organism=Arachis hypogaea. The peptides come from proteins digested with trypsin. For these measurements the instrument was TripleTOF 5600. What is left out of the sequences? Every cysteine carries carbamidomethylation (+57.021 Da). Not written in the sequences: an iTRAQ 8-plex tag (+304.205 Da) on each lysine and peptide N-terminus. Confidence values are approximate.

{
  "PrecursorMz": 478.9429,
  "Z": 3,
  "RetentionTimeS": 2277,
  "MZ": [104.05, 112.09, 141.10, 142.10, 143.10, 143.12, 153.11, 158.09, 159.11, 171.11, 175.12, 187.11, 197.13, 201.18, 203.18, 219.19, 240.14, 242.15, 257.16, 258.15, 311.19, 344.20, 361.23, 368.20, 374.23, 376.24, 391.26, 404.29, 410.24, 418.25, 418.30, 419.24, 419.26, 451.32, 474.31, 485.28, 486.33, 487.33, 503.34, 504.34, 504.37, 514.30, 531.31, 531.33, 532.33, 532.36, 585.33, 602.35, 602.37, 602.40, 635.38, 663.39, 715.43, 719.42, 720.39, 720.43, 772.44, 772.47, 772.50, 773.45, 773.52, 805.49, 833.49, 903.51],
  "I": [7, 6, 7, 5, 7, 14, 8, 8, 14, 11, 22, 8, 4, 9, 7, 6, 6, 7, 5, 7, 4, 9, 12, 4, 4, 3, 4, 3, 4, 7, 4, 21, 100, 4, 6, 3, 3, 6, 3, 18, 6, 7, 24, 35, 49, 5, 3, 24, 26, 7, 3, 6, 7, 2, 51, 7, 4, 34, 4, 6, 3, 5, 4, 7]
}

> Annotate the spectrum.
419.26,b1
720.39,b4
532.33,b2
531.33,y5
772.47,y8
602.35,y6
175.12,y1
504.34,a2
159.11,SV-CO internal
143.12,GL-CO internal
361.23,y3
171.11,GL internal
344.20,y3-NH3
158.09,y1-NH3
187.11,SV internal
903.51,y9
514.30,y5-NH3
104.05,imm. M
715.43,y7
474.31,y4
663.39,b3
112.09,imm. R-NH3
805.49,a5
257.16,y2-NH3
391.26,a1
833.49,b5
635.38,a3
585.33,y6-NH3

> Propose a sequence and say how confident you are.
NLMGLAGLSVR 99%

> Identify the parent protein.
Ureidoglycolate hydrolase (Ahy_B09g097930, A0A444XQR9), residues 130 to 140; it is shared, with other genes numbering 2.